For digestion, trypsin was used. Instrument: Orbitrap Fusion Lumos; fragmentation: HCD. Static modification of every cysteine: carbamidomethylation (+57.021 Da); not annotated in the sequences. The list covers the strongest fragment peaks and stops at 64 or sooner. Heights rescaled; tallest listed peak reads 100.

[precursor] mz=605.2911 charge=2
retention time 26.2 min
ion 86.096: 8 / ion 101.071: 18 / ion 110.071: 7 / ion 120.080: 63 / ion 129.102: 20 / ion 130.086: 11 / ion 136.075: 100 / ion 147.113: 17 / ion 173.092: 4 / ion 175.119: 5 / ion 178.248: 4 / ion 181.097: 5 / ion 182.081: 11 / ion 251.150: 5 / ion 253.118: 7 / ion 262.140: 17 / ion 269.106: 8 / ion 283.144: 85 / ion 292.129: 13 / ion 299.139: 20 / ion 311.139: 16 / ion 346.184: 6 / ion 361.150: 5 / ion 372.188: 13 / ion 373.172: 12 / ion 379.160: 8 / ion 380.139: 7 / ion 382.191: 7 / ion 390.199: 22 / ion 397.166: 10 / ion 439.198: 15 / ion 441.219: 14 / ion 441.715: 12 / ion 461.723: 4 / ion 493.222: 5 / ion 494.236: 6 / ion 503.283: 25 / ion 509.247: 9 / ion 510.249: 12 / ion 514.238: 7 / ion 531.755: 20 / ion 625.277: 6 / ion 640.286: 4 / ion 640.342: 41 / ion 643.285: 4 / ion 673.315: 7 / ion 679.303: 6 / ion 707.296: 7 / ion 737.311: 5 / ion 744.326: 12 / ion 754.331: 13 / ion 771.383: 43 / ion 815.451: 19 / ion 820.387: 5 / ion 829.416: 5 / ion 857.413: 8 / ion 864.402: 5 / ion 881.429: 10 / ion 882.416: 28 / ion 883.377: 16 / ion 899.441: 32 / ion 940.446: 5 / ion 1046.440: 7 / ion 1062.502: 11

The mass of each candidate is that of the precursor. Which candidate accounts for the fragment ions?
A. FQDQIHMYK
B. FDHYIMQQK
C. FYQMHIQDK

C
Match counts for b and y ions: 5 for A, 3 for B and 13 for C.

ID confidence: 0.99
Labelled peaks: 136.075 Y immonium; 283.144 a2; 120.080 F immonium; 771.383 y6; 640.342 y5; 899.441 y7; 882.416 y7-NH3; 503.283 y4; 390.199 y3; 129.102 y1-H2O; 531.755 y8++; 101.071 Q immonium; 147.113 y1; 262.140 y2; 311.139 b2; 439.198 b3; 441.219 y7-H2O++; 372.188 y3-H2O; 292.129 internal YQ; 510.249 internal QMHI; 373.172 y3-NH3; 441.715 y7-NH3++; 130.086 y1-NH3; 1062.502 y8; 881.429 y7-H2O; 397.166 internal QMH; 269.106 internal MH; 86.096 L/I immonium; 382.191 internal MHI; 707.296 b5; 110.071 H immonium; 1046.440 b8-NH3; 679.303 a5; 494.236 internal HIQD; 820.387 b6; 251.150 internal HI